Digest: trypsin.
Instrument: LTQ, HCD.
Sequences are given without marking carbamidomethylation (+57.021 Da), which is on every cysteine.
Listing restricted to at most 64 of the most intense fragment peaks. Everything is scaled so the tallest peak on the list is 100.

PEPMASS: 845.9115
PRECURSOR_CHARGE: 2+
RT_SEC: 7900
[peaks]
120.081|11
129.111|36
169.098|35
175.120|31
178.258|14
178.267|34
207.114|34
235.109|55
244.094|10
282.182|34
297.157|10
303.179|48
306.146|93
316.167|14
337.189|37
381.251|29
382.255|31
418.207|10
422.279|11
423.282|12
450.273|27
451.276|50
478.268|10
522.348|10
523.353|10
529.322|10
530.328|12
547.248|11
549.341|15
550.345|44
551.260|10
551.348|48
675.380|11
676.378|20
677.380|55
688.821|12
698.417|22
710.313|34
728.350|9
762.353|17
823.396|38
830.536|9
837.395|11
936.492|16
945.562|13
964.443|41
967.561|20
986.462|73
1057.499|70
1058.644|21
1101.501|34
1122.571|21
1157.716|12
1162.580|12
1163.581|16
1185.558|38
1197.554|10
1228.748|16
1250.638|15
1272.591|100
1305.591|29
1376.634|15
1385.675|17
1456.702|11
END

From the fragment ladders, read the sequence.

Since the precursor at m/z 845.9115 has charge 2+, its neutral mass is 1689.808 Da.

We read the y series from the C-terminus, starting from water plus a proton (19.018):
y1 175.120: +156.102 = R
y ion 303.179: +128.059 = a gap that may be Q, or A + G (this step gives no order)
y ion 418.207: +115.028 = D
y ion 547.248: +129.041 = E
y ion 710.313: +163.065 = Y
y ion 823.396: +113.083 = L/I
y ion 986.462: +163.066 = Y
y ion 1057.499: +71.037 = A
y ion 1185.558: +128.059 = Q
y ion 1272.591: +87.033 = S
y ion 1385.675: +113.084 = L/I
y ion 1456.702: +71.027 = A
Last y ion to MH+: 234.11 = a gap that may be A + Y, or F + S, or H + P (this step gives no order)

b fragments, read from the N-terminus, starting with one proton (1.007):
b2 235.109: +234.102 = a gap that may be A + Y, or F + S, or H + P (this step gives no order)
b3 306.146: +71.037 = A

Combined: (234.102 Da)ALSQAYLYED(128.059 Da)R. These steps give only the mass of each gap. L = Leu or Ile.

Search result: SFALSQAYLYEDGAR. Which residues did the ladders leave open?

234.102 Da is SF, whose residues add up to 234.100.
128.059 Da is GA, whose residues add up to 128.059.
Its calculated mass is 1689.800 Da, and the precursor gives 1689.808.

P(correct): 99%
Annotated peaks: 1272.591 is y11, 306.146 is b3, 986.462 is y8, 1057.499 is y9, 235.109 is b2, 303.179 is y3, 823.396 is y7, 1185.558 is y10, 710.313 is y6, 207.114 is a2, 175.120 is y1, 1385.675 is y12, 120.081 is Imm-F, 837.395 is precursor-NH3^2, 1456.702 is y13, 547.248 is y5, 244.094 is DGA internal, 418.207 is y4